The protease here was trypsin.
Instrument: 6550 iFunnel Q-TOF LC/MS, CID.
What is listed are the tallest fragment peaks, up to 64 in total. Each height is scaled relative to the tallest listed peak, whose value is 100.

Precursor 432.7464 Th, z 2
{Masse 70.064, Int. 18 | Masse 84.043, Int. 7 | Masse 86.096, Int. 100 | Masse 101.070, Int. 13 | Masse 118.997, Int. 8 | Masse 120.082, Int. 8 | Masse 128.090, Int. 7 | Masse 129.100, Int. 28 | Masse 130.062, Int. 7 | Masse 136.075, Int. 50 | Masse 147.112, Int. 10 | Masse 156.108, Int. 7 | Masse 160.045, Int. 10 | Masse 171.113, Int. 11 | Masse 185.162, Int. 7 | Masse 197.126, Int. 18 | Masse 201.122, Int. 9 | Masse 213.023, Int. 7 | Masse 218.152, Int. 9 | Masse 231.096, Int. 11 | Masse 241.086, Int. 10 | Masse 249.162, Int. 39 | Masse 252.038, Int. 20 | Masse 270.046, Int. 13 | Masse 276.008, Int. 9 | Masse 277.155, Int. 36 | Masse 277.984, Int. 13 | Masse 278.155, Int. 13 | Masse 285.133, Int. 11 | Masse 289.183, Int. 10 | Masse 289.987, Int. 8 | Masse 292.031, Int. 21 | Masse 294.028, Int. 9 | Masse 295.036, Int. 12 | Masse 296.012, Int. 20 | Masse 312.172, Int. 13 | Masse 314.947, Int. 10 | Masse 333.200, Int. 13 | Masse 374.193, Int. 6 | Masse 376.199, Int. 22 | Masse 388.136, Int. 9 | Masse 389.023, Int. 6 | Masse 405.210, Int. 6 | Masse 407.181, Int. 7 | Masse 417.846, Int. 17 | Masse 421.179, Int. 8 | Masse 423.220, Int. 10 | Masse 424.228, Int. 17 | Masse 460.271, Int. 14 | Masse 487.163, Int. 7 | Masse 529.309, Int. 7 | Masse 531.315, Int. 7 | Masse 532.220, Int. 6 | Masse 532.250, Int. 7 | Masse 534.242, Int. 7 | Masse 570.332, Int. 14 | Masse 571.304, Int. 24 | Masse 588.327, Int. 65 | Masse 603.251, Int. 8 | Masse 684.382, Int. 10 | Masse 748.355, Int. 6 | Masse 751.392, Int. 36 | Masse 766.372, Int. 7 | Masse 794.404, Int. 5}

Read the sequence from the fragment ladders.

The neutral mass calculated from the precursor m/z 432.7464 and charge 2+ is 863.478 Da.

y series (read from the C-terminus; start 19.018, water plus a proton):
y1 147.112: +128.094 = K
y2 218.152: +71.040 = A
y4 460.271: +242.119 = a gap that could be E + L/I, or K + N, or N + Q
y5 588.327: +128.056 = Q
y6 751.392: +163.065 = Y
Intact peptide (MH+) less the final y ion: 113.09 = L/I

Take a proton (1.007) as the start and read the b series from the N-terminus:
b2 277.155: +276.148 = a gap that could be L/I + Y
b3 405.210: +128.055 = Q
b4 534.242: +129.032 = E
Beyond the last b ion, up to the whole peptide (MH+, less water): 312.23 = a gap, not read here

Given the precursor mass, the b ion at 534.242 and the y ion at 218.152 break bonds that are 113.10 apart: L/I

The peptide comes out as LYQELAK, calculated mass 863.475 Da. The mass differences alone cannot distinguish L from I.

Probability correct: 95%
Peaks accounted for:
mz,ion
84.043,immonium E-H2O
86.096,immonium L/I
101.070,immonium Q
129.100,y1-H2O
136.075,immonium Y
147.112,y1
201.122,y2-NH3
218.152,y2
249.162,a2
277.155,b2
376.199,y6(2+)
405.210,b3
424.228,p-NH3(2+)
460.271,y4
534.242,b4
570.332,y5-H2O
571.304,y5-NH3
588.327,y5
751.392,y6